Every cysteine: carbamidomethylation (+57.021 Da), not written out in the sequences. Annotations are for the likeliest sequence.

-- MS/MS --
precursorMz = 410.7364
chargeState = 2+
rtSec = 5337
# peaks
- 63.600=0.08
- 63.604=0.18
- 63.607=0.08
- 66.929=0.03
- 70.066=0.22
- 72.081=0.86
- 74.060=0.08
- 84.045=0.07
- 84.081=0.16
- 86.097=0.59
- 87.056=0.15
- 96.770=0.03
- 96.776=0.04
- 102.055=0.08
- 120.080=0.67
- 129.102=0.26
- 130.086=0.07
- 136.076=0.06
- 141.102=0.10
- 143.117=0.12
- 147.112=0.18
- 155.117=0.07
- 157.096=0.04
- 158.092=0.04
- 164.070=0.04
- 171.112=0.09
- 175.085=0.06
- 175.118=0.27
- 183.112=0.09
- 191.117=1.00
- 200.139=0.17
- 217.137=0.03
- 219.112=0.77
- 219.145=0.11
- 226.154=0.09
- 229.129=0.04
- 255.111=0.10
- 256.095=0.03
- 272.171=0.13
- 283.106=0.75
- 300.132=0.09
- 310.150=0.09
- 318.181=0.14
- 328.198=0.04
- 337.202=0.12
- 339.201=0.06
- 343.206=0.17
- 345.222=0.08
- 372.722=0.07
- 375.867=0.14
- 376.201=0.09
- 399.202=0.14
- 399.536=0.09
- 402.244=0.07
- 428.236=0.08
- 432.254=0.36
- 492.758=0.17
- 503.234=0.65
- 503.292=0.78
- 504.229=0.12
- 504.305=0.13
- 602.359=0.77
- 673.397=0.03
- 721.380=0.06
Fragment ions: y(1)+ +R = 175.118 | y(3)+ +VA = 345.222 | y(4)+ +S = 432.254 | y(5)+ +A = 503.292 | y(6)+ +V = 602.359 | b(2)+ +AF = 219.112 | b(3)+ +V = 318.181 | y(1)-NH3+ = 158.092 | y(2)-NH3+ = 229.129 | y(3)-NH3+ = 328.198 | a(2)+ = 191.117 | internal-VA-CO = 143.117 | internal-VA = 171.112 | imm V = 72.081 | imm F = 120.080
Rank 1: AFVASVAR, 0.99
Mass error: -2.5 ppm
Share of listed intensity explained: 48%
Measured neutral mass: 819.458 Da
Residues the ladder does not order: A1-F2, V6-A7

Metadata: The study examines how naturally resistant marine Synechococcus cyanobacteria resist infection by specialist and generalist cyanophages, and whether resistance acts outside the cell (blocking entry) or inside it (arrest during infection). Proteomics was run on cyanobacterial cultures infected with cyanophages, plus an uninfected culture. Experimental condition: organism: Synechococcus; treatment: cyanophage infection. The digesting enzyme was trypsin. How were the spectra acquired? On Q Exactive, using HCD.